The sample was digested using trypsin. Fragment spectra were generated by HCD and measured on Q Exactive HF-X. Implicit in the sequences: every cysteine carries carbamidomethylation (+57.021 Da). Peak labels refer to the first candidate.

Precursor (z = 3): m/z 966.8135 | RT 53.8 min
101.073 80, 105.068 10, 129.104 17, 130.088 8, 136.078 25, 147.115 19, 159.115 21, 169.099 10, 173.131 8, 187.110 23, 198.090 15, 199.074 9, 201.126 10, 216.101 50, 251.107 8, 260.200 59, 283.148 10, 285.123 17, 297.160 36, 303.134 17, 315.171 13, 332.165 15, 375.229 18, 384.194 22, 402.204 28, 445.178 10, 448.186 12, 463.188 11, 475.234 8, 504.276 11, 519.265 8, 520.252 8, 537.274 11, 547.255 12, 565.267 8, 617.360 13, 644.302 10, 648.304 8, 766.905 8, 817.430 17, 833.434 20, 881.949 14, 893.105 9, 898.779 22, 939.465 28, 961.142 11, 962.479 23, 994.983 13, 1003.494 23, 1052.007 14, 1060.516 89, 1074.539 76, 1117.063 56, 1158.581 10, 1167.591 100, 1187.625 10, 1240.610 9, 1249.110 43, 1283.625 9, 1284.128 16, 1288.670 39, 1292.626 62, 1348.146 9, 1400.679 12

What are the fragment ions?
y21++ at 1167.591, y19++ at 1060.516, imm. Q at 101.073, y23++ at 1292.626, y2+ at 260.200, y20++ at 1117.063, internal SQ at 216.101, y22++ at 1249.110, b3-H2O+ at 297.160, b4+ at 402.204, y17++ at 939.465, imm. Y at 136.078, y18++ at 1003.494, y8+ at 962.479, b2+ at 187.110, b4-H2O+ at 384.194, a2+ at 159.115, y7+ at 833.434, y1+ at 147.115, y3+ at 375.229, internal SQS at 303.134, y15++ at 817.430, internal SQS-H2O at 285.123, y1-H2O+ at 129.104, y23-NH3++ at 1284.128, internal SQ-H2O at 198.090, y19-NH3++ at 1052.007, y16++ at 881.949, y5+ at 617.360, b3+ at 315.171, y18-NH3++ at 994.983, b5-H2O+ at 547.255, precursor-NH3+++ at 961.142, a5+ at 537.274, y4+ at 504.276, b2-H2O+ at 169.099, y21-H2O++ at 1158.581, y23-H2O++ at 1283.625, y24-NH3++ at 1348.146, y22-NH3++ at 1240.610, b6-H2O+ at 648.304, b5+ at 565.267, y14++ at 766.905, y1-NH3+ at 130.088, internal SY at 251.107

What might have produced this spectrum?
VSQSYTLNQDETGSANKIESELEDLK
Probability correct: 99%
Alternative assignments: none in contention

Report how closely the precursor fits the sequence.
That is an error of +14.1 ppm, since the calculated m/z is 966.7999.

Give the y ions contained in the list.
y1, y2, y3, y4, y5, y7, y8, y14, y15, y16, y17, y18, y19, y20, y21, y22 and y23.